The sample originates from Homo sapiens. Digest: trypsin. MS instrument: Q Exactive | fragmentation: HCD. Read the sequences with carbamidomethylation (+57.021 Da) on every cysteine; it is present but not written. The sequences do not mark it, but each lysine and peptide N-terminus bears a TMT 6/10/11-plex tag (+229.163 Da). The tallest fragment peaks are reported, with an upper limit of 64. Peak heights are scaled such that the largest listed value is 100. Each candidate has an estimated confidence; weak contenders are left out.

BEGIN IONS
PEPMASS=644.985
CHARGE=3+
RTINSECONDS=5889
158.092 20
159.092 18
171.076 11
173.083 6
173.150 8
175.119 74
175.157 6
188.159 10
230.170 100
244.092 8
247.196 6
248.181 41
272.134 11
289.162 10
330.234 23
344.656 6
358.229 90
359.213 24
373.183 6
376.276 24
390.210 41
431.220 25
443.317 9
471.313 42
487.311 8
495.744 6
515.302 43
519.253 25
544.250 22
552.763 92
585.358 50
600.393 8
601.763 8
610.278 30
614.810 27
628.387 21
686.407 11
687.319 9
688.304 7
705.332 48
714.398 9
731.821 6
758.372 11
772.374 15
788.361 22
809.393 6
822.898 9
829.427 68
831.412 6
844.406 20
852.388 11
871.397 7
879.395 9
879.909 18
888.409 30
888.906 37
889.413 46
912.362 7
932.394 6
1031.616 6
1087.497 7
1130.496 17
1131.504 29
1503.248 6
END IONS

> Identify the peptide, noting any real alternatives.
QINEDNERWETNR
Confidence: 0.99

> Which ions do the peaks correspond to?
175.12: y1 | 289.16: y2 | 390.21: y3 | 519.25: y4 | 705.33: y5 | 431.22: y6^2 | 495.74: y7^2 | 552.76: y8^2 | 610.28: y9^2 | 731.82: y11^2 | 788.36: y12^2 | 358.23: b1 | 471.31: b2 | 585.36: b3 | 714.40: b4 | 829.43: b5 | 614.81: b8^2 | 772.37: b10^2 | 822.90: b11^2 | 879.91: b12^2 | 158.09: y1-NH3 | 272.13: y2-NH3 | 373.18: y3-NH3 | 687.32: y5-H2O | 688.30: y5-NH3 | 344.66: y5-NH3^2 | 844.41: y6-NH3 | 1087.50: y8-NH3 | 544.25: y8-NH3^2 | 601.76: y9-NH3^2 | 871.40: b12-NH3^2 | 330.23: a1 | 443.32: a2 | 686.41: a4 | 244.09: internal-NE | 159.09: immonium W | 230.17: tag ion

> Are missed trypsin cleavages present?
1 skipped, after R8.

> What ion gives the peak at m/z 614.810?
The ion observed at m/z 614.810 is b8^2. It represents the first 8 residues (QINEDNER), charge 2+.